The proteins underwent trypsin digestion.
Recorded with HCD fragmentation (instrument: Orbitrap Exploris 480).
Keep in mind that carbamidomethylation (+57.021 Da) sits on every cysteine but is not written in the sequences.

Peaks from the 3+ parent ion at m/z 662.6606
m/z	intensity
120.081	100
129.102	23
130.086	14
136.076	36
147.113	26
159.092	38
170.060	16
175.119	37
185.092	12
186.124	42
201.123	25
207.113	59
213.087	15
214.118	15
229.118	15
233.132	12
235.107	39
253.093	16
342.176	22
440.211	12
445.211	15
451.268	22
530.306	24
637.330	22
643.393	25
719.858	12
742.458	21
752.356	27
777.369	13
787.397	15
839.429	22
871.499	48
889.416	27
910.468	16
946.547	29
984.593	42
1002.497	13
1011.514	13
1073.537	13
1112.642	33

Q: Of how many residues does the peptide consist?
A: Its length is 17 residues.

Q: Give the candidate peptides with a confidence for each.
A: SFVVDHDLAIHDYIADR (99%)

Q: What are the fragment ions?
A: 120.081: Imm-F, 207.113: a2, 235.107: b2, 175.119: y1, 136.076: Imm-Y, 752.356: y6, 889.416: y7, 201.123: int(DL-28), 637.330: y5, 253.093: int(DH), 445.211: y7^2, 229.118: int(DL), 1073.537: y9, 1002.497: y8, 777.369: y13^2, 719.858: y12^2

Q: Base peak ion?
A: Assignment for m/z 120.081: Imm-F, i.e. the immonium ion of phenylalanine.

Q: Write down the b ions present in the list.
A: b2.

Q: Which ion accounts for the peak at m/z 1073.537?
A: Ion: y9. m/z: 1073.537. Corresponds to the last 9 residues (AIHDYIADR), charge 1+.